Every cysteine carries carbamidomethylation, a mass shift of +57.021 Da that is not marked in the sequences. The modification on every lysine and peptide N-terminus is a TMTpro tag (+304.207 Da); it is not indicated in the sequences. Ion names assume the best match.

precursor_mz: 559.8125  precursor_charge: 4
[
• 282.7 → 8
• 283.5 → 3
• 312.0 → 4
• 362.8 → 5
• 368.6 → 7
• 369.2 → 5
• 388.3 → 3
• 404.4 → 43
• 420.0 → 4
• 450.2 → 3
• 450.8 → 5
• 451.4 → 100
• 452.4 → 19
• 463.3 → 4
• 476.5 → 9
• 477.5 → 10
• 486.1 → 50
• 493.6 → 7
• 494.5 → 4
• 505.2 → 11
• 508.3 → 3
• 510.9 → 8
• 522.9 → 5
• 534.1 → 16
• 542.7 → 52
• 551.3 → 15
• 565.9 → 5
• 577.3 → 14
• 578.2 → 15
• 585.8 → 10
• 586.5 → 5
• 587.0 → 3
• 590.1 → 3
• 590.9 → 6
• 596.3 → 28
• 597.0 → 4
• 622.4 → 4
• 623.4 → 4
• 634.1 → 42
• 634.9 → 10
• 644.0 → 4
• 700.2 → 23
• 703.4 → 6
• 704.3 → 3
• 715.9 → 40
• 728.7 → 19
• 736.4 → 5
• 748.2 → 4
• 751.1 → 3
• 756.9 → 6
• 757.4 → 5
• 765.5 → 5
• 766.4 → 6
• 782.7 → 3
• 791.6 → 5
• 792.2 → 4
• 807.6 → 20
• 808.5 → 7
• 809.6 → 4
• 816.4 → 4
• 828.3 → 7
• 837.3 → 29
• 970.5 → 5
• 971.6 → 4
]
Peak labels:
| m/z | ion |
|---|---|
| 451.4 | y1 |
| 282.7 | y2^2+ |
| 476.5 | y6^2+ |
| 534.1 | y7^2+ |
| 634.1 | y9^2+ |
| 715.9 | y10^2+ |
| 751.1 | y11^2+ |
| 404.4 | b1 |
| 551.3 | b2 |
| 622.4 | b3 |
| 807.6 | b5 |
| 970.5 | b6 |
| 486.1 | b6^2+ |
| 542.7 | b7^2+ |
| 585.8 | b8^2+ |
| 700.2 | b10^2+ |
| 728.7 | b11^2+ |
| 837.3 | b13^2+ |
| 577.3 | y8^2+ or b8-H2O^2+ |
| 452.4 | y1 13C |
| 808.5 | b5 13C |
| 971.6 | b6 13C |
Putative peptide: VFANAYLSDLGGCIK
Confidence in the match: 99%
Runners-up: nothing close
Chemical formula: C89[13C]14H164N20[15N]4O28S; Theoretical neutral mass: 2235.2219 Da; Intensity explained: 69%; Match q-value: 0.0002; From protein: Aldehyde dehydrogenase 1A1 (Aldh1a1, P24549); Location: 114-128; Taxon: Mus musculus; Precursor neutral mass: 2235.221 Da

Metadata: The biological material was derived from Mus musculus. Experimental condition: material: retina; mixed conditions: nine mouse strains at 4, 12 and 18 months, both sexes, plus pooled carrier channel. The digestion used trypsin. Precursors were fragmented using CID; instrument: Orbitrap Eclipse. MS2 resolution: low (0.5 m/z tolerance).